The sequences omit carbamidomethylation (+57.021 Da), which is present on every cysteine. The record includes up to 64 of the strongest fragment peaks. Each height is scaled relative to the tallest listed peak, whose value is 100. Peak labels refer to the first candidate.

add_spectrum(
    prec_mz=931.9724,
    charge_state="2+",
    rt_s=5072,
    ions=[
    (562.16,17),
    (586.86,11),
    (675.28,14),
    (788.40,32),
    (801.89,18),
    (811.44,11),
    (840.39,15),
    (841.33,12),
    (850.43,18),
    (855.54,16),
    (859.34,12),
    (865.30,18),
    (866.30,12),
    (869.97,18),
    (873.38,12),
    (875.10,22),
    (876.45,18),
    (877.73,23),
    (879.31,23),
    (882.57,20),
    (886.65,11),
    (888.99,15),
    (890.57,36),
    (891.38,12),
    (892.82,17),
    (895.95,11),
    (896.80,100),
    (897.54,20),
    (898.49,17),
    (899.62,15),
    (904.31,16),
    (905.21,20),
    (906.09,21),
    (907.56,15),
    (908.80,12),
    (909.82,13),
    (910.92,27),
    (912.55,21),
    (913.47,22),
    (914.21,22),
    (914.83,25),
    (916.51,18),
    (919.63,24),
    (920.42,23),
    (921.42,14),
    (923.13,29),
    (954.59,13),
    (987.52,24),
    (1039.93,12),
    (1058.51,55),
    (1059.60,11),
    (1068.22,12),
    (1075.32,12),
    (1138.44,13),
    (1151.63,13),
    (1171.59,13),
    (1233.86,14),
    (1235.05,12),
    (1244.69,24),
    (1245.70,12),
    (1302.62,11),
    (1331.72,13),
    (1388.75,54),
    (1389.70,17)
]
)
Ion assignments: 562.16 = y6 | 675.28 = y7 | 788.40 = y8 | 916.51 = y9 | 987.52 = y10 | 1058.51 = y11 | 1244.69 = y12 | 1331.72 = y13 | 1388.75 = y14 | 876.45 = b9 | 859.34 = b9-NH3 | 923.13 = prec-H2O(2+) | 1059.60 = y11 M+1 | 1245.70 = y12 M+1 | 1389.70 = y14 M+1
Possible identities:
  GFGNVGSWAAQLITEAGGK, probability 0.99
Modifications: none | Chemical formula: C83H127N23O26 | Calculated monoisotopic mass: 1861.9323 Da | Precursor error: -1.1 ppm | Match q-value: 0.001 | Precursor neutral mass: 1861.930 Da | Order taken from the database: G1-V5, T14-K19

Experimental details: Digestion was done with trypsin. Ions fragmented via CID. Fragment tolerance: 0.5 m/z.